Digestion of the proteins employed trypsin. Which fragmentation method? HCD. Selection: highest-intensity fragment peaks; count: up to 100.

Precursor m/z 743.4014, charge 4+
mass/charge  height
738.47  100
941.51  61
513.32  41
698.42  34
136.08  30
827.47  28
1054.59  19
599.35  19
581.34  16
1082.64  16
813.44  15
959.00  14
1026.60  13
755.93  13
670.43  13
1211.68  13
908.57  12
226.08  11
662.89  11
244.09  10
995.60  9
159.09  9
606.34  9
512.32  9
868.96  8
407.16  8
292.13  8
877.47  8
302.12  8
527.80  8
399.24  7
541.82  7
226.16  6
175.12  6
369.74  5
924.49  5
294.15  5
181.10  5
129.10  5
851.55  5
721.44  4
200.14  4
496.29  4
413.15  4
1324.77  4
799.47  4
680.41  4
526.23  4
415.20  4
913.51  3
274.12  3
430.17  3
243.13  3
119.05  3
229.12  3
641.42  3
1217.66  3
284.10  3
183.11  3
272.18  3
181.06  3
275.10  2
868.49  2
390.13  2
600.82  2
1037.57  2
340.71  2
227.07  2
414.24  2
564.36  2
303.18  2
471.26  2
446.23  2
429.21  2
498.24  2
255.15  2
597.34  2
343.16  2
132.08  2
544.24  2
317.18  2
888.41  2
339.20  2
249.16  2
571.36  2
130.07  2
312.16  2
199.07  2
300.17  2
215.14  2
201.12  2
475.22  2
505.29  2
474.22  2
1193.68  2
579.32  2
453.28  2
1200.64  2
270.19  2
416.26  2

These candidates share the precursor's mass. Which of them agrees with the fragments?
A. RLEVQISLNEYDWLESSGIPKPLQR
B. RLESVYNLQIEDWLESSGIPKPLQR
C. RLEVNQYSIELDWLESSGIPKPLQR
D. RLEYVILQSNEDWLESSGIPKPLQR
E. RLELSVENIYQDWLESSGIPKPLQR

E
b and y ions that find a matching peak: 20 for A, 20 for B, 20 for C, 20 for D and 32 for E.

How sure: 99%
Peaks accounted for: 175.12 y1+, 303.18 y2+, 416.26 y3+, 513.32 y4+, 641.42 y5+, 738.47 y6+, 369.74 y6++, 851.55 y7+, 908.57 y8+, 995.60 y9+, 1082.64 y10+, 541.82 y10++, 1211.68 y11+, 606.34 y11++, 1324.77 y12+, 662.89 y12++, 755.93 y13++, 813.44 y14++, 877.47 y15++, 959.00 y16++, 270.19 b2+, 399.24 b3+, 512.32 b4+, 599.35 b5+, 698.42 b6+, 827.47 b7+, 414.24 b7++, 941.51 b8+, 471.26 b8++, 1054.59 b9+, 527.80 b9++, 1217.66 b10+, 496.29 y4-NH3+, 721.44 y6-NH3+, 1193.68 y11-H2O+, 597.34 y11-H2O++, 868.96 y15-NH3++, 581.34 b5-H2O+, 680.41 b6-H2O+, 340.71 b6-H2O++, 924.49 b8-NH3+, 1037.57 b9-NH3+, 1200.64 b10-NH3+, 600.82 b10-NH3++, 571.36 a5+, 670.43 a6+, 799.47 a7+, 913.51 a8+, 1026.60 a9+, 183.11 int LS-H2O, 201.12 int LS, 215.14 int LE-CO, 226.08 int EN-H2O, 226.16 int PK, 229.12 int VE, 243.13 int LE, 244.09 int EN, 272.18 int WL-CO, 274.12 int DW-CO, 292.13 int YQ, 300.17 int WL, 302.12 int DW, 339.20 int PLQ, 343.16 int VEN, 407.16 int YQD, 415.20 int DWL, 429.21 int WLE, 430.17 int QDW, 544.24 int DWLE, 136.08 imm Y, 159.09 imm W